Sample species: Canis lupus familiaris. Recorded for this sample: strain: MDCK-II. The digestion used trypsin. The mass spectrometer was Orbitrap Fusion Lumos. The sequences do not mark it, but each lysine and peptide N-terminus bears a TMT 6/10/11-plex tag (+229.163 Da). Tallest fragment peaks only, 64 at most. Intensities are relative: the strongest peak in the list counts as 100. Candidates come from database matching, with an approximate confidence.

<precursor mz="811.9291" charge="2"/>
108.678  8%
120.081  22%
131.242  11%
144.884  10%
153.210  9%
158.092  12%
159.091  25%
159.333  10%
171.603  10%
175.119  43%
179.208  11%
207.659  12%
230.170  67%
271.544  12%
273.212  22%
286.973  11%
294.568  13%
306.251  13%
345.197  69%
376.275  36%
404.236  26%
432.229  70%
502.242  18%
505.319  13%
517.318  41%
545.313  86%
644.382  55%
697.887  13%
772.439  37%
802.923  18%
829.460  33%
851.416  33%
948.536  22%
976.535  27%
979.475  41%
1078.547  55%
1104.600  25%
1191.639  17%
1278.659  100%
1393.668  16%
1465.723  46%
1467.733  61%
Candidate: DSIVQGFQWGTR - confident
PTMs: only the fixed ones | Molecular formula: C70[13C]4H112N19[15N]O21 | Intensity explained: 73% | Cleavages seen: 9 of 11 | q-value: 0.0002 | Order taken from the database: W9-T11
Matched peaks:
120.081 immonium F
158.092 y1-NH3
159.091 immonium W
175.119 y1
230.170 tag ion
345.197 b1
404.236 a2
432.229 b2
502.242 y4-NH3
517.318 a3
545.313 b3
644.382 b4
772.439 b5
802.923 prec-H2O++
829.460 b6
851.416 y7
948.536 a7
976.535 b7
979.475 y8
1078.547 y9
1104.600 b8
1191.639 y10
1278.659 y11